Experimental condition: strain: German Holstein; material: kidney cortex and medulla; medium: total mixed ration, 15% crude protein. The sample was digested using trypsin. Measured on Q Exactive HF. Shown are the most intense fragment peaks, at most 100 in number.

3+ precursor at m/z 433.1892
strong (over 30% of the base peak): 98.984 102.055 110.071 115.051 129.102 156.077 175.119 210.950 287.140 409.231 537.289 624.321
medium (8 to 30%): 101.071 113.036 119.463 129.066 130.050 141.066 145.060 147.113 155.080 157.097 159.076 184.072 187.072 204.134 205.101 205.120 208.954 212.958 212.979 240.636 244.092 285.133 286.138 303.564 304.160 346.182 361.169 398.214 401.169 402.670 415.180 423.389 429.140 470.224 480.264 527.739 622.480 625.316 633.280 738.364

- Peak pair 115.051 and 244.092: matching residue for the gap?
  They sit 129.041 apart, and that matches glutamate (E) (residue mass 129.043).

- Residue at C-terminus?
  R, that is, arginine.

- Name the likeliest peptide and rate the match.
  GGEDGGSNSGAPHR, confident

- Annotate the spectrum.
  409.231 [y3], 175.119 [y1], 115.051 [b2], 102.055 [immonium E], 110.071 [immonium H], 537.289 [y5], 624.321 [y6], 205.120 [y3(2+)], 187.072 [int GE], 159.076 [int GE-28], 738.364 [y7], 527.739 [y11(2+)], 244.092 [b3], 361.169 [y7-17(2+)], 129.066 [int GA], 470.224 [y10(2+)], 480.264 [y4], 101.071 [int GA-28], 240.636 [y4(2+)], 145.060 [int GS]

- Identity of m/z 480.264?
  The identity of the m/z 480.264 peak is y4: the last 4 residues (APHR), charge 1+.